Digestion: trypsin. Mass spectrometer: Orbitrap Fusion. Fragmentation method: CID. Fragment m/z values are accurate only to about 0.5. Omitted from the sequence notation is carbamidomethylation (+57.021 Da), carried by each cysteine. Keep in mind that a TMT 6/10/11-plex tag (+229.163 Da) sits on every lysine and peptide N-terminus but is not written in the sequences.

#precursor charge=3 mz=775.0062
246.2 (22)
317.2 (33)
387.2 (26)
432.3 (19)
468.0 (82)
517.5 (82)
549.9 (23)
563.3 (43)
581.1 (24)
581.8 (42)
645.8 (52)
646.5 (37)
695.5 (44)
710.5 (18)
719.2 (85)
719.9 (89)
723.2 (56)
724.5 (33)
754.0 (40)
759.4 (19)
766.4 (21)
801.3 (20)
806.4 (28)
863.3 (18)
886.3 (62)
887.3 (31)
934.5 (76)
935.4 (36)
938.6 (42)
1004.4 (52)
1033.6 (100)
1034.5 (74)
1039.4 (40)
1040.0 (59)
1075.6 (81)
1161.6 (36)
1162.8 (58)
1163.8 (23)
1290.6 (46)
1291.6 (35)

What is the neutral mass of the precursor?
2321.997 Da, obtained as 3 × (m/z − 1.00728).

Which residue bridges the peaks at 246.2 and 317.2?
Between the peaks lies a gap of 71.0, matching alanine (A), for which the residue mass is 71.0.

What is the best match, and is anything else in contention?
DTSLCGAVEQM(+15.99)YCDMAAR [99%]

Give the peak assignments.
246.2 y2
317.2 y3
432.3 b6++
517.5 y8++ or b8++
563.3 y5
581.1 y9++
645.8 y10++ or b10++
695.5 y11++
710.5 b11-H2O++
719.2 b11++
723.2 y6
759.4 y13++
801.3 b12++
806.4 b5
863.3 b6
886.3 y7
887.3 y7 M+1
934.5 b7
935.4 b7 M+1
938.6 b14++
1033.6 y8 or b8
1039.4 b16++
1161.6 y9
1162.8 b9
1163.8 b9 M+1
1290.6 y10 or b10

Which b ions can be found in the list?
b5, b6, b7, b9, b11, b12, b14 and b16.